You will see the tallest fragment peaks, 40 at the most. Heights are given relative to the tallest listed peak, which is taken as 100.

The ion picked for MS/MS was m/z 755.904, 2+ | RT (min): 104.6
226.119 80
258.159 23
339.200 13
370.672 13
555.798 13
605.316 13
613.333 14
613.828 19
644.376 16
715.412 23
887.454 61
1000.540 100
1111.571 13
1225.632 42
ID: WVPQLGDAAEVVAR
Probability correct: 90%
Molecular formula: C68H107N19O20 | Backbone bonds with an ion: 5 of 13 | Taxon: Chlamydomonas reinhardtii
Ions assigned: {"1000.540": "y(10)", "226.119": "internal PQ", "887.454": "y(9)", "1225.632": "y(12)", "715.412": "y(7)", "258.159": "a(2)", "644.376": "y(6)", "613.333": "y(12) 2+", "1111.571": "y(11)-NH3", "555.798": "y(11)-H2O 2+", "339.200": "internal PQL"}

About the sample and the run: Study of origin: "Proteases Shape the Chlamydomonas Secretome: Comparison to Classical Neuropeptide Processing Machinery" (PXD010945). The specimen is from Chlamydomonas reinhardtii. Experimental condition: material: soluble secretome of mating gametes; extract: SDS-PAGE gel slice, tryptic digest. Proteins were cut into peptides with trypsin. The mass spectrometer was Orbitrap Fusion.